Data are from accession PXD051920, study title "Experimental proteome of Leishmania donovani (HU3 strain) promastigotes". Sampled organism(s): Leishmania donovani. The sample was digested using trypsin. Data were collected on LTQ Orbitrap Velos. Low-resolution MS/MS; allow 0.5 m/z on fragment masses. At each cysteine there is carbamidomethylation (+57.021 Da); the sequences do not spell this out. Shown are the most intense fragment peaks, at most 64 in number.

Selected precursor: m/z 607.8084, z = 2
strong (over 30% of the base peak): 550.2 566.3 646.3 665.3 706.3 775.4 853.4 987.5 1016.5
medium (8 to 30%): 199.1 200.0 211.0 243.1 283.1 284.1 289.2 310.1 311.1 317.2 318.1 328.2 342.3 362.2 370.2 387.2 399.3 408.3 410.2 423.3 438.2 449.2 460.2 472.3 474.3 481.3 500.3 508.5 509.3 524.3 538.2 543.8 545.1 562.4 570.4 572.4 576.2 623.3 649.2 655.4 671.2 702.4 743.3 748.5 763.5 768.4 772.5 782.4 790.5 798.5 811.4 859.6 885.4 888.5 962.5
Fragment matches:
* 199.1 = b(2)
* 289.2 = y(2)
* 362.2 = b(3)
* 449.2 = y(3)
* 481.3 = a(4)
* 509.3 = b(4)
* 550.2 = y(4)
* 566.3 = b(5)
* 649.2 = y(5)
* 665.3 = b(6)
* 706.3 = y(6)
* 748.5 = b(7)-18
* 853.4 = y(7)
* 1016.5 = y(8)
Peptide candidates:
1. VVYFGVTCNR (99%)
Modified residues: only the fixed ones | Elemental formula: C54H83N15O15S | Calculated monoisotopic mass: 1213.5914 Da | Precursor mass error: +8.9 ppm | Share of listed intensity explained: 41% | Bond coverage: 7 of 9 | Protein match: Hypothetical_protein_conserved (CGC20_15030, A0A3S7X9K2) | Protein positions: 884-893 | Precursor neutral mass: 1213.602 Da | Order taken from the database: N9-R10